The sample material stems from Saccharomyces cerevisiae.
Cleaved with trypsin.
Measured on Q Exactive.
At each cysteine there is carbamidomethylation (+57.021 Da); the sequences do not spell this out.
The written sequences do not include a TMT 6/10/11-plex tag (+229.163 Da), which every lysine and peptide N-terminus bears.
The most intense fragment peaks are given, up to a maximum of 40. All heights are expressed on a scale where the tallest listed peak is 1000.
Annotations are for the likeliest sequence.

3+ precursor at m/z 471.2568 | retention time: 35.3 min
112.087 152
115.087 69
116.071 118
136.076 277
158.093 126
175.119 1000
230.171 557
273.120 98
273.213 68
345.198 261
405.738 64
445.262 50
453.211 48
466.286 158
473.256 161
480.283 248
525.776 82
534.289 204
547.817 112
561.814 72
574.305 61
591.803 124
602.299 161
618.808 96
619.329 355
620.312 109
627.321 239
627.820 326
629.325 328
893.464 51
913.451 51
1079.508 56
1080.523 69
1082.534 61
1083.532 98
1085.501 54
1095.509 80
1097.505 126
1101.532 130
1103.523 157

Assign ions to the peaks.
175.119 -> y1 +R; 453.211 -> y3 +YD; 405.738 -> y4^2 +K; 534.289 -> y6^2 +QE; 345.198 -> b1 +D; 473.256 -> b2 +Q; 602.299 -> b3 +E; 480.283 -> b4^2 +K; 561.814 -> b5^2 +Y; 619.329 -> b6^2 +D; 158.093 -> y1-NH3; 273.120 -> y2-NH3; 525.776 -> y6-NH3^2; 445.262 -> a2; 574.305 -> a3; 112.087 -> imm. R-NH3; 136.076 -> imm. Y; 230.171 -> cleaved tag

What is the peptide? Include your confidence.
#1 DQEKYDR (secure, 99%)

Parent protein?
Small ribosomal subunit protein eS25A (RPS25A, Q3E792), residues 43 to 49 (other genes whose proteins hold it: 1).

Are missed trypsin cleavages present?
It contains 1, located after K4.

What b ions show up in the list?
b1, b2, b3, b4, b5 and b6.